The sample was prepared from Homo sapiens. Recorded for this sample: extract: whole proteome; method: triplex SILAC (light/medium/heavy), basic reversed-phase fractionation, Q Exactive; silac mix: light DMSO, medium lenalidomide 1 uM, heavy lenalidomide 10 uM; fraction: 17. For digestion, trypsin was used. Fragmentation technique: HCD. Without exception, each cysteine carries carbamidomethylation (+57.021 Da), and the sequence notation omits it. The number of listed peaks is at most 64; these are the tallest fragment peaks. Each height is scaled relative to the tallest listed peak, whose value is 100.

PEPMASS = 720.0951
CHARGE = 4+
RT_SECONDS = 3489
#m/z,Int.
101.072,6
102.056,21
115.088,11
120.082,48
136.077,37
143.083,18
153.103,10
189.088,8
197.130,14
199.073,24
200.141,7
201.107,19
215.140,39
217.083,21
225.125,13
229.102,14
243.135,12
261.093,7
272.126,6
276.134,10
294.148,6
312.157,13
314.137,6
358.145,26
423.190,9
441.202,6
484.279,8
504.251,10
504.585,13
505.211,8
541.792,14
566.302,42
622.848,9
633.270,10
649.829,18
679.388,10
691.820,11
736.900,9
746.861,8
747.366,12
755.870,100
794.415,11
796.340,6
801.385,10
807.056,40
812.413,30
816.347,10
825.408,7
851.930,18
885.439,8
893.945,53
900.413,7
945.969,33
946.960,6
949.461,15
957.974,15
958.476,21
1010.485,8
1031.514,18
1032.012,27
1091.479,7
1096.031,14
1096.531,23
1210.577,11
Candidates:
  ELSEPMEFQYLPDTDDRHRIEEK: confident
Modified residues: none
Formula: C124H189N33O44S
Monoisotopic mass: 2876.3287 Da
Mass error: +7.8 ppm
Cleavages seen: 11 of 22
Neutral mass: 2876.351 Da
Order not fixed by the main ion series: E1-L2, S3-E4, P5-M6, P12-D13, T14-D15, R17-K23
Fragment annotation:
y7(2+): 484.279
y8(2+): 541.792
y10(2+): 649.829
y12(2+): 755.870
y12(3+): 504.251
y13(2+): 812.413
y14(2+): 893.945
y15(2+): 957.974
y16(2+): 1031.514
y17(2+): 1096.031
y19(3+): 807.056
b2: 243.135
b7: 816.347
b9: 1091.479
y6-17: 794.415
y12-18(2+): 746.861
y14-17(2+): 885.439
y15-17(2+): 949.461
b2-18: 225.125
b3-18: 312.157
b4-18: 441.202
a1: 102.056
a2: 215.140
internal SE-28: 189.088
internal SE-18: 199.073
internal PM-28: 201.107
internal SE: 217.083
internal PM: 229.102
internal ME: 261.093
internal FQ: 276.134
internal SEP: 314.137
internal EPM: 358.145
internal PMEF: 505.211
internal PMEFQ: 633.270
internal PMEFQY: 796.340
imm(Q): 101.072
imm(F): 120.082
imm(Y): 136.077
y12(3+)+i: 504.585
y12-18(2+)+i: 747.366
y15(2+)+i: 958.476
y16(2+)+i: 1032.012
y17(2+)+i: 1096.531